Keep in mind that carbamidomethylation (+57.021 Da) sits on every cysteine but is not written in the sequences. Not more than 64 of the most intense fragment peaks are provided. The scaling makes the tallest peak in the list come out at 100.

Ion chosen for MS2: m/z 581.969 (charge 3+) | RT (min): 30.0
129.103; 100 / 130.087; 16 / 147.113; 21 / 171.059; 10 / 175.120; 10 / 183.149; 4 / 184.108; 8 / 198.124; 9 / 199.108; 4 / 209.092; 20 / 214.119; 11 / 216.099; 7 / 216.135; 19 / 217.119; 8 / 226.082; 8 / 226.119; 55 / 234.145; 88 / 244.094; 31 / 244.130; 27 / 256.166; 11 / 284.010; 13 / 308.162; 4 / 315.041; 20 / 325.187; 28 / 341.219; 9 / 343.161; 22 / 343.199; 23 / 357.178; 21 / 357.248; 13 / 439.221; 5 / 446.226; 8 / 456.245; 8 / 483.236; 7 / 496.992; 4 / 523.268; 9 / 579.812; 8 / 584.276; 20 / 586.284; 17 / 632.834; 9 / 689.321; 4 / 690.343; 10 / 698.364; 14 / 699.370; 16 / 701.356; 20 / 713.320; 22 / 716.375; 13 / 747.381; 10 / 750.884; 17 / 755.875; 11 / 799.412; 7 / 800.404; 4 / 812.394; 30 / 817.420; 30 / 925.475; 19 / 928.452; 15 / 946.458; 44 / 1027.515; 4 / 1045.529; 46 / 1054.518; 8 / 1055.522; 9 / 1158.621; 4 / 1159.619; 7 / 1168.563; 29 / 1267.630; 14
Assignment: DKVNEIVETNRPDSK (99%)
Modifications: none
Calculated monoisotopic mass: 1742.8799 Da
Intensity explained: 70%
Backbone bonds with an ion: 11 of 14
Source protein: 26S proteasome non-ATPase regulatory subunit 6 (PSMD6, Q15008)
Observed mass: 1742.885 Da
Ions assigned:
129.103; 100 = y1-H2O / 130.087; 16 = y1-NH3 / 147.113; 21 = y1 / 171.059; 10 = unknown / 175.120; 10 = unknown / 183.149; 4 = unknown / 184.108; 8 = unknown / 198.124; 9 = unknown / 199.108; 4 = unknown / 209.092; 20 = unknown / 214.119; 11 = int VN / 216.099; 7 = int TN / 216.135; 19 = a2 / 217.119; 8 = y2-NH3 / 226.082; 8 = int NE-H2O / 226.119; 55 = b2-H2O / 234.145; 88 = y2 / 244.094; 31 = int NE / 244.130; 27 = b2 / 256.166; 11 = unknown / 284.010; 13 = unknown / 308.162; 4 = unknown / 315.041; 20 = unknown / 325.187; 28 = b3-H2O / 341.219; 9 = unknown / 343.161; 22 = int VNE / 343.199; 23 = b3 / 357.178; 21 = int NEI / 357.248; 13 = unknown / 439.221; 5 = unknown / 446.226; 8 = y4 / 456.245; 8 = int VNEI / 483.236; 7 = int NRPD / 496.992; 4 = unknown / 523.268; 9 = y9++ / 579.812; 8 = y10++ / 584.276; 20 = unknown / 586.284; 17 = b5 / 632.834; 9 = unknown / 689.321; 4 = unknown / 690.343; 10 = unknown / 698.364; 14 = b12++ / 699.370; 16 = b6 / 701.356; 20 = y12++ / 713.320; 22 = unknown / 716.375; 13 = y6 / 747.381; 10 = unknown / 750.884; 17 = y13++ / 755.875; 11 = b13++ / 799.412; 7 = y7-H2O / 800.404; 4 = unknown / 812.394; 30 = unknown / 817.420; 30 = y7 / 925.475; 19 = unknown / 928.452; 15 = y8-H2O / 946.458; 44 = y8 / 1027.515; 4 = y9-H2O / 1045.529; 46 = y9 / 1054.518; 8 = unknown / 1055.522; 9 = unknown / 1158.621; 4 = y10 / 1159.619; 7 = unknown / 1168.563; 29 = unknown / 1267.630; 14 = unknown

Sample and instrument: Taxon: Homo sapiens. Tandem mass spectra were obtained by HCD.